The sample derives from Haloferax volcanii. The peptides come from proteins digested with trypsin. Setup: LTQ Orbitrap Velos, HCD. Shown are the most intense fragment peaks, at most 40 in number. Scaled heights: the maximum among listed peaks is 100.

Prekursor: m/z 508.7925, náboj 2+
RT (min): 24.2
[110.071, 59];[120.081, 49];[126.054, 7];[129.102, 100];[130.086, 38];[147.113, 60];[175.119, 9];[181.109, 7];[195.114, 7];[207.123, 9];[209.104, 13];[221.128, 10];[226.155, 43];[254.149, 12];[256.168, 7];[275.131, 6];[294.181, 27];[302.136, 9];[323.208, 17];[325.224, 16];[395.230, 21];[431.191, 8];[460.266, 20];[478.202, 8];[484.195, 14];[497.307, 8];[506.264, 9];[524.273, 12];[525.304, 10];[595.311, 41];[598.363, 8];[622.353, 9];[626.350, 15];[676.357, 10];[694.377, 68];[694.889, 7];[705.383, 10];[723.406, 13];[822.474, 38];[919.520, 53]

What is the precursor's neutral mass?
First m/z − 1.00728, then × 2: 1015.570 Da.

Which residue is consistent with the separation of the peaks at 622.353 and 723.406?
With a residue mass of 101.048, threonine (T) matches the gap of 101.053.

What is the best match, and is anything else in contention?
PPKVAETFK
Estimated probability: 99%
Competing matches: none

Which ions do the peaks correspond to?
{"120.08": "immonium F", "129.10": "y1-H2O", "130.09": "y1-NH3", "147.11": "y1", "195.11": "b2", "226.16": "internal-PK", "294.18": "y2", "302.14": "internal-AET", "323.21": "b3", "325.22": "internal-PKV", "395.23": "y3", "460.27": "y8²⁺", "506.26": "y4-H2O", "524.27": "y4", "525.30": "internal-PKVAE", "595.31": "y5", "622.35": "b6", "626.35": "internal-PKVAET", "694.38": "y6", "723.41": "b7", "822.47": "y7", "919.52": "y8"}

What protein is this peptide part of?
Elongation factor 1-alpha (tuf, A0A6C0USX6), residues 310 to 318; it is shared, with other genes numbering 1.

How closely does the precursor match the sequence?
The mass error is +0.2 ppm, as the calculated m/z is 508.7924.

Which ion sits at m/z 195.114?
m/z 195.114 is due to b2, that is, the first 2 residues (PP), charge 1+.